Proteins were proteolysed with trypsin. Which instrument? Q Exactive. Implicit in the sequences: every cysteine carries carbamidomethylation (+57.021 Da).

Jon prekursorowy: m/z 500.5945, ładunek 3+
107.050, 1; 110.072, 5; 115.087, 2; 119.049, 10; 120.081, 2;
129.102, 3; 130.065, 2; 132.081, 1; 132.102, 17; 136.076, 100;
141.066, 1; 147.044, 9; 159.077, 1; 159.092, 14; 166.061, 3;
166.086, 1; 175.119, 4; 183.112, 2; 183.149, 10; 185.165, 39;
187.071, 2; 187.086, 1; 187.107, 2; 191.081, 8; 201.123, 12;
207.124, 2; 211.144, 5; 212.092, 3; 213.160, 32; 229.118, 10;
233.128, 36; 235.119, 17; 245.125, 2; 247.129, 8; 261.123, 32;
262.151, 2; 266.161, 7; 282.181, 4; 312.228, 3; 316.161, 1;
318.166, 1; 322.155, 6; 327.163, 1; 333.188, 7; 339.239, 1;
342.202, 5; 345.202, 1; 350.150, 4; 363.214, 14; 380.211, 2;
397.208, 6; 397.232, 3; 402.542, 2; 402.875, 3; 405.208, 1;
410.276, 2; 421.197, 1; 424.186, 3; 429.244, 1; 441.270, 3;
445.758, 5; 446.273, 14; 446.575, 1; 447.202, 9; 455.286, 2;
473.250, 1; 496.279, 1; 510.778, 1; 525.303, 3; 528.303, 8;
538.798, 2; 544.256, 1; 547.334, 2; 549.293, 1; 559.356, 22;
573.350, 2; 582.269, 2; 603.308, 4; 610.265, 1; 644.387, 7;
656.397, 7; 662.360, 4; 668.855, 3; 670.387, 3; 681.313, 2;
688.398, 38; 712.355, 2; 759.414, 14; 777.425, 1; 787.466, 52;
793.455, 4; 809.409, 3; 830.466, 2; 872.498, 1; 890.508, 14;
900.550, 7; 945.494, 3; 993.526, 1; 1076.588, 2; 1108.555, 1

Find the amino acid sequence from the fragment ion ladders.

At charge 3+, a precursor m/z of 500.5945 gives a neutral mass of 1498.762 Da.

From a start of water plus a proton (19.018), the y ions read from the C-terminal end:
y1 132.102: +113.084 = L/I
y2 247.129: +115.027 = D
y3 318.166: +71.037 = A
y5 528.303: +210.137 = a mass that would fit L/I + P
y6 656.397: +128.094 = K
y7 793.455: +137.058 = H
y8 890.508: +97.053 = P
y9 1076.588: +186.080 = W
Delta (MH+ - last y): 423.18 = an unassigned stretch

The b series goes from the N-terminus, and its starting value is a proton (1.007):
b2 261.123: +260.116 = a mass that would fit L/I + M(+15.99), or P + Y
b3 424.186: +163.063 = Y
b4 610.265: +186.079 = W

Result: <260.116>YWPHK<210.137>ADL, incomplete where a mass is shown. Any L could be I.

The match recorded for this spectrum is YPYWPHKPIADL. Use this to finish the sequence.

YP accounts for the 260.116 gap (calc. 260.116).
PI accounts for the 210.137 gap (calc. 210.137).
Peptide mass: 1498.761 Da (calculated).

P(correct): 0.99
Ions assigned:
132.102  y1
247.129  y2
318.166  y3
528.303  y5
656.397  y6
793.455  y7
397.232  y7++
890.508  y8
445.758  y8++
1076.588  y9
538.798  y9++
668.855  y11++
261.123  b2
424.186  b3
610.265  b4
229.118  y2-H2O
872.498  y8-H2O
233.128  a2
582.269  a4
282.181  PIA internal
339.239  KPI internal
363.214  PHK internal
397.208  PIAD internal
410.276  KPIA internal
421.197  WPH internal
447.202  PYW internal
544.256  PYWP internal
549.293  WPHK internal
573.350  PHKPI internal
644.387  PHKPIA internal
681.313  PYWPH internal
809.409  PYWPHK internal
110.072  imm(H)
136.076  imm(Y)
159.092  imm(W)
Likely co-fragmented peptide: VLVEILASR [z=2] - y1 175.119, b2 213.160, y2 262.151, b3 312.228, y3 333.188, b4 441.270, y4 446.273, y5 559.356, y6 688.398, y7 787.466, y8 900.550